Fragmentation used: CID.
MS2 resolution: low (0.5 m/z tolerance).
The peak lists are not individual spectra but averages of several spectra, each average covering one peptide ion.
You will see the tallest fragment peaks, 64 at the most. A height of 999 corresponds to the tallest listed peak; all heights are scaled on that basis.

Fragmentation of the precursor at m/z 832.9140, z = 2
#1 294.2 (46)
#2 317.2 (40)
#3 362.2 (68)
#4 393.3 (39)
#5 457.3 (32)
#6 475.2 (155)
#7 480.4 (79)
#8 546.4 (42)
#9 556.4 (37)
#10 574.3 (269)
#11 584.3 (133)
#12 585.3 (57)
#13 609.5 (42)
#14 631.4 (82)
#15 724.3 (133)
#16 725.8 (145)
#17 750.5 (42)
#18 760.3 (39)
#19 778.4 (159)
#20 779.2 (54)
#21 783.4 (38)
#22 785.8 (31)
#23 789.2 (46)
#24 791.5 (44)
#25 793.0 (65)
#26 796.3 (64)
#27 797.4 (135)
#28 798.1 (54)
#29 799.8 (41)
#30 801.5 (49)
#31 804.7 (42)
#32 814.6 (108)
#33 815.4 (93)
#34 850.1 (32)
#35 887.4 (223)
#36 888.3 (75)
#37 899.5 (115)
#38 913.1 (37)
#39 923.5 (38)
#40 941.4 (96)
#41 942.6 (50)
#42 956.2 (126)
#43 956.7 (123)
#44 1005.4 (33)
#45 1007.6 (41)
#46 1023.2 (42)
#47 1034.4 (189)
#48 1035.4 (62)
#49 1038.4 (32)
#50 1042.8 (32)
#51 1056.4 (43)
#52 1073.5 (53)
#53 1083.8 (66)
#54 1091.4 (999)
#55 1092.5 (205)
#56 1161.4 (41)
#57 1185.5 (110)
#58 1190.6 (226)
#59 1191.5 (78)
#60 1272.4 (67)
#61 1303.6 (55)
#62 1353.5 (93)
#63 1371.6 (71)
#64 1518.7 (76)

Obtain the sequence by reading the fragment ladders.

Taking the precursor at m/z 832.9140 with its charge of 2+, we get a neutral mass of 1663.813 Da.

y-ion ladder, read starting at the C-terminus, from H2O plus a proton (19.018):
y2 294.2: +275.2 = a gap consistent with F + K/Q, or K/Q + M(+15.99)
y3 393.3: +99.1 = V
y4 480.4: +87.1 = S
y6 724.3: +243.9 = a gap consistent with D + E, or F + P, or L/I + M, or M(+15.99) + P
y7 887.4: +163.1 = Y
y8 1034.4: +147.0 = F
y9 1091.4: +57.0 = G
y10 1190.6: +99.2 = V
y11 1303.6: +113.0 = L/I
MH+ - last y ion: 361.2 = an unassigned stretch

b series, reading in from the N-terminus, initial value a proton (1.007):
b? 362.2: +361.2 = an unassigned stretch
b? 475.2: +113.0 = L/I
b? 574.3: +99.1 = V
b? 631.4: +57.1 = G
b? 778.4: +147.0 = F
b? 941.4: +163.0 = Y
b? 1056.4: +115.0 = D
b? 1185.5: +129.1 = E
b? 1371.6: +186.1 = a gap consistent with W, or A + D, or E + G, or S + V
b? 1518.7: +147.1 = F
Between the last b ion and the whole peptide (MH+ - H2O): 128.1 = K/Q

Partial sequence: {361.2}LVGFYDESVF(K/Q). Mass does not tell L from I, so L stands for either.

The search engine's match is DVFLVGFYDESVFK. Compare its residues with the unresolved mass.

The gap of 361.2 is DVF, calculated 361.164.
Calculated mass 1663.813 Da; observed 1663.813 Da.

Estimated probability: 99%
Peak assignments:
294.2	y2 +FK
393.3	y3 +V
480.4	y4 +S
724.3	y6 +DE
887.4	y7 +Y
1034.4	y8 +F
1091.4	y9 +G
1190.6	y10 +V
1303.6	y11 +L
725.8	y12^2+ +F
362.2	b3 +DVF
475.2	b4 +L
574.3	b5 +V
631.4	b6 +G
778.4	b7 +F
941.4	b8 +Y
1056.4	b9 +D
1185.5	b10 +E
1371.6	b12 +SV
1518.7	b13 +F
1073.5	y9-H2O
457.3	b4-H2O
556.4	b5-H2O
760.3	b7-H2O
923.5	b8-H2O
1038.4	b9-H2O
1353.5	b12-H2O
888.3	y7 isotope
942.6	b8 isotope
1035.4	y8 isotope
1092.5	y9 isotope
1191.5	y10 isotope